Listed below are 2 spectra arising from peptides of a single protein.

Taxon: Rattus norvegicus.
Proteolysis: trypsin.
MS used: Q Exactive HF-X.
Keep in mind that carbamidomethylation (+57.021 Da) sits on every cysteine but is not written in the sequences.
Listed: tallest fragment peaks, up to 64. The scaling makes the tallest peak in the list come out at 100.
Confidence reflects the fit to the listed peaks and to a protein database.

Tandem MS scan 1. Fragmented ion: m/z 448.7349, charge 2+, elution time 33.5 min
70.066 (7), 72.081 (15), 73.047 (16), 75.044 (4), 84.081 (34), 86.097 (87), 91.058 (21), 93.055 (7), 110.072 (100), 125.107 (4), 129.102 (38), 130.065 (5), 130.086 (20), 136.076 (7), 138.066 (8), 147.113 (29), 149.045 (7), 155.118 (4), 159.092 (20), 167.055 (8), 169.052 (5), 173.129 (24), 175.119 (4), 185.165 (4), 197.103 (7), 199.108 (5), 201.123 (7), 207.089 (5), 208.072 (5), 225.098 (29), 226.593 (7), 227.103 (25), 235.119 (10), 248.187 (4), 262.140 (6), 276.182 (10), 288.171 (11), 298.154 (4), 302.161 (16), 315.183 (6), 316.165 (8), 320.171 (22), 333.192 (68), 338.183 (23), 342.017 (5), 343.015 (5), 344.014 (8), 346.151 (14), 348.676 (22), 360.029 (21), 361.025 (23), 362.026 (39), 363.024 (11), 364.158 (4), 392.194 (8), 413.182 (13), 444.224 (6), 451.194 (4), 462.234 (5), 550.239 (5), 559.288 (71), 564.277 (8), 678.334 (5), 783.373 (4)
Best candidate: LSHPEWK (very strong)
Ions assigned:
immonium H: 110.072
immonium L/I: 86.097
y4: 559.288
y2: 333.192
y1-H2O: 129.102
immonium K-NH3: 84.081
y1: 147.113
internal SH: 225.098
internal PE: 227.103
a2: 173.129
b3: 338.183
b3-H2O: 320.171
y5^2: 348.676
immonium W: 159.092
y1-NH3: 130.086
internal HPE-H2O: 346.151
internal PEW: 413.182
internal HP: 235.119
y6^2: 392.194
y2-NH3: 316.165
b5: 564.277
immonium P: 70.066
internal SH-CO: 197.103
b2: 201.123
y2-H2O: 315.183
y3-H2O: 444.224
internal HPEW: 550.239
y3: 462.234
y5-H2O: 678.334
internal SH-H2O: 207.089
internal PE-CO: 199.108
internal SHPE: 451.194
internal HPE: 364.158
y6: 783.373

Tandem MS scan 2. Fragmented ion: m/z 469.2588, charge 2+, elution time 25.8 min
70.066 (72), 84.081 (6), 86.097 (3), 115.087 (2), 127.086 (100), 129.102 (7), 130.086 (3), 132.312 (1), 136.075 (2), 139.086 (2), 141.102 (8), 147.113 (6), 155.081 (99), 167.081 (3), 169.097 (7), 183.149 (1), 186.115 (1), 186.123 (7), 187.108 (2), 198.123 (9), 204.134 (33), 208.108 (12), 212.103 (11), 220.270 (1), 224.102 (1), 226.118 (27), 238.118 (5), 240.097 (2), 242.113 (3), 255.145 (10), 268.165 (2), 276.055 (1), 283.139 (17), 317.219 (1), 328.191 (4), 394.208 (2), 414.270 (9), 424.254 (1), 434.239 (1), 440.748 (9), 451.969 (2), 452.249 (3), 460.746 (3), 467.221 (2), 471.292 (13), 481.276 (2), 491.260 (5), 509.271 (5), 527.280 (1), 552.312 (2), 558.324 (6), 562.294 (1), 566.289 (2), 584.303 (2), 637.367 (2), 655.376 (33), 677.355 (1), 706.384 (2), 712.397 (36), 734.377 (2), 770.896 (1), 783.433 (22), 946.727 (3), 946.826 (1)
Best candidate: GPAGPSGPIGK (very strong)
Ions assigned:
a2: 127.086
b2: 155.081
immonium P: 70.066
y8: 712.397
y7: 655.376
y2: 204.134
b3: 226.118
y9: 783.433
b4: 283.139
y5: 471.292
b3-H2O: 208.108
a4: 255.145
y4: 414.270
a3: 198.123
y10^2: 440.748
internal PA-CO: 141.102
y2-H2O: 186.123
internal PA: 169.097
y1-H2O: 129.102
y1: 147.113
immonium K-NH3: 84.081
y6: 558.324
internal PSGPIG: 509.271
y7^2: 328.191
immonium L/I: 86.097
precursor-NH3^2: 460.746
y1-NH3: 130.086
internal PSGPI: 452.249
internal GPS: 242.113
internal GPI: 268.165
a9: 706.384
b6: 467.221
y2-NH3: 187.108
y7-H2O: 637.367
b9: 734.377
internal GPS-H2O: 224.102
y3: 317.219

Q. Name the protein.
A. Collagen alpha-2(I) chain (Col1a2, P02466).

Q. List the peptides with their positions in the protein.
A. GPAGPSGPIGK (1060-1070), LSHPEWK (1174-1180).

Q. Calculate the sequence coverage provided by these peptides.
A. Coverage = 18/1372 residues = 1%.